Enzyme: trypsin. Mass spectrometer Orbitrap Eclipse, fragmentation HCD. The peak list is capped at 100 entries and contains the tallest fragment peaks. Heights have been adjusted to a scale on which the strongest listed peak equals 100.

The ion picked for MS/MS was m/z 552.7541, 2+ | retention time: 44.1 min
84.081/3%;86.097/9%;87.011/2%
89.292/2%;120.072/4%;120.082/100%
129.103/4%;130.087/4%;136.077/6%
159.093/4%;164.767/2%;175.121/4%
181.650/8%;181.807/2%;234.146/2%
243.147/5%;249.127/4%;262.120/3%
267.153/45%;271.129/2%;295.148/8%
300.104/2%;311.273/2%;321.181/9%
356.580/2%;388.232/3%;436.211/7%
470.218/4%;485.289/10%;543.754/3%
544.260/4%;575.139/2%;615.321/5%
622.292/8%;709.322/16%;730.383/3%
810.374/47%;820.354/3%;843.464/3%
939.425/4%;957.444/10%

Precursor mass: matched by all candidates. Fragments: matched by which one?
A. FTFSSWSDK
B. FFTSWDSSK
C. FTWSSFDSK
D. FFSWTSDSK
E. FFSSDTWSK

B, i.e. FFTSWDSSK.

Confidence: confident, 99%
Fragment ions: 120.08: immonium F | 810.37: y7 | 267.15: a2 | 709.32: y6 | 957.44: y8 | 321.18: y3 | 295.15: b2 | 622.29: y5 | 436.21: y4 | 159.09: immonium W | 129.10: y1-H2O | 470.22: y8-H2O++ | 130.09: y1-NH3 | 249.13: internal FT | 939.43: y8-H2O | 544.26: p-H2O++ isotope | 84.08: immonium K-NH3 | 543.75: p-H2O++ | 234.15: y2